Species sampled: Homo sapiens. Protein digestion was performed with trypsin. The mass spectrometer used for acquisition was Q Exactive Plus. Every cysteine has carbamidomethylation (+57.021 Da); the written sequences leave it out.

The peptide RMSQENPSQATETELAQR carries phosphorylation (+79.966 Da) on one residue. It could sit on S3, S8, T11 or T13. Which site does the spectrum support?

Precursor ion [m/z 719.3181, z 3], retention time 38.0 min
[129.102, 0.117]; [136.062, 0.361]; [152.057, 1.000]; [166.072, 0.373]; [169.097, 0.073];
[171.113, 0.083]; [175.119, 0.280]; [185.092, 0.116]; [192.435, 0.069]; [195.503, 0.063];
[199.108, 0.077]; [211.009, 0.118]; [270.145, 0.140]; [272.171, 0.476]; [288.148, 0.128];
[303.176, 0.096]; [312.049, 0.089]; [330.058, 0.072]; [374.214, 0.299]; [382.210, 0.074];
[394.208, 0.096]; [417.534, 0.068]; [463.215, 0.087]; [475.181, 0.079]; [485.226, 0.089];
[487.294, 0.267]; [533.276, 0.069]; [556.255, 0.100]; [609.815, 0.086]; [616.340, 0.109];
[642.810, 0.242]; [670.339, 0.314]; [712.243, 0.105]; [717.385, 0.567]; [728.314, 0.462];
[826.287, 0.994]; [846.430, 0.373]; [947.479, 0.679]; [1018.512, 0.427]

Localized to S3: RMS(+79.97)QENPSQATETELAQR. The observation of b5 at 712.243 and b6 at 826.287 is consistent with S3 and inconsistent with S8. Agreement with b6 at 826.287, y8 at 947.479 and y9 at 1018.512 is found for S3 but not for T11. Checked against y6 at 717.385, b6 at 826.287 and y8 at 947.479: S3 fits, no fit for T13.

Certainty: 99%
Fragment matches: y1 (175.119) | internal PS (185.092) | b2 (288.148) | y2 (303.176) | y3 (374.214) | b4-H3PO4 (485.226) | y4 (487.294) | b10-H3PO4²⁺ (556.255) | y5 (616.340) | b5 (712.243) | y6 (717.385) | b6-H3PO4 (728.314) | b6 (826.287) | y7 (846.430) | y8 (947.479) | y9 (1018.512)